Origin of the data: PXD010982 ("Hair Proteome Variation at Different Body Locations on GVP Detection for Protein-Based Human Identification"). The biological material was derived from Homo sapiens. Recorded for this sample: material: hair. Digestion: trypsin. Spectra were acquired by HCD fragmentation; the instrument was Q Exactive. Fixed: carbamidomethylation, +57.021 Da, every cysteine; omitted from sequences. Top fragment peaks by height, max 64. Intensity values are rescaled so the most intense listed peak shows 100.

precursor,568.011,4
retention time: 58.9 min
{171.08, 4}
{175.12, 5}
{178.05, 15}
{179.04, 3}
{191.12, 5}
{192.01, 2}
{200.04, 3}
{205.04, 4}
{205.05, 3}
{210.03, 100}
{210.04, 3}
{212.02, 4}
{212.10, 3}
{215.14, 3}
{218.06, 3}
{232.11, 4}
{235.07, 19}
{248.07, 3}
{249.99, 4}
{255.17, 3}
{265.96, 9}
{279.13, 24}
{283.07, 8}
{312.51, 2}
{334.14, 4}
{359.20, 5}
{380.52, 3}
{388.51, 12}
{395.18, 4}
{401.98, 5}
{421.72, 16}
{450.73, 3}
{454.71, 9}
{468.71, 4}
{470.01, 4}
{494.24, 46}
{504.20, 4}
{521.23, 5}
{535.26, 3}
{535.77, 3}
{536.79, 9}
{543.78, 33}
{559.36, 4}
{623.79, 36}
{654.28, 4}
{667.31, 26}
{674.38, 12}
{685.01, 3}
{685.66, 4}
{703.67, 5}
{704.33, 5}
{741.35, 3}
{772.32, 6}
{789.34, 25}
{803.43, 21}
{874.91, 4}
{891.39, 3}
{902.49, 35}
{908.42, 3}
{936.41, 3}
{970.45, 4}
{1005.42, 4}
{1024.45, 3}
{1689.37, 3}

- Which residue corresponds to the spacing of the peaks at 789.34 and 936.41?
  The gap amounts to 147.07; the matching residue is phenylalanine (F) at residue mass 147.07.

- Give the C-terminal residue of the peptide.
  Arginine [R].

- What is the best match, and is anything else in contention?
  CGFRPGNFSCVSACGPRPSR
Chance of being right: 99%

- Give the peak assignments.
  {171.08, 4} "?"
{175.12, 5} "y1"
{178.05, 15} "?"
{179.04, 3} "?"
{191.12, 5} "?"
{192.01, 2} "?"
{200.04, 3} "?"
{205.04, 4} "?"
{205.05, 3} "?"
{210.03, 100} "?"
{210.04, 3} "?"
{212.02, 4} "?"
{212.10, 3} "?"
{215.14, 3} "?"
{218.06, 3} "b2"
{232.11, 4} "?"
{235.07, 19} "?"
{248.07, 3} "?"
{249.99, 4} "?"
{255.17, 3} "?"
{265.96, 9} "?"
{279.13, 24} "?"
{283.07, 8} "?"
{312.51, 2} "?"
{334.14, 4} "?"
{359.20, 5} "y3"
{380.52, 3} "?"
{388.51, 12} "?"
{395.18, 4} "b7++"
{401.98, 5} "?"
{421.72, 16} "?"
{450.73, 3} "y8++"
{454.71, 9} "?"
{468.71, 4} "b8++"
{470.01, 4} "?"
{494.24, 46} "y9++"
{504.20, 4} "b4-NH3"
{521.23, 5} "b4"
{535.26, 3} "?"
{535.77, 3} "?"
{536.79, 9} "?"
{543.78, 33} "y10++"
{559.36, 4} "?"
{623.79, 36} "y11++"
{654.28, 4} "?"
{667.31, 26} "y12++"
{674.38, 12} "?"
{685.01, 3} "?"
{685.66, 4} "?"
{703.67, 5} "y19+++"
{704.33, 5} "?"
{741.35, 3} "?"
{772.32, 6} "b7-NH3"
{789.34, 25} "b7"
{803.43, 21} "?"
{874.91, 4} "y16++"
{891.39, 3} "?"
{902.49, 35} "?"
{908.42, 3} "a8"
{936.41, 3} "b8"
{970.45, 4} "y9-NH3"
{1005.42, 4} "?"
{1024.45, 3} "?"
{1689.37, 3} "?"

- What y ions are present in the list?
  y1, y3, y8, y9, y10, y11, y12, y16 and y19.

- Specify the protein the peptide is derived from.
  Keratin, type II cuticular Hb3 (KRT83, P78385), residues 10 to 29.

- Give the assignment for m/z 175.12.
  Assignment for m/z 175.12: y1, i.e. the last residue (R), charge 1+.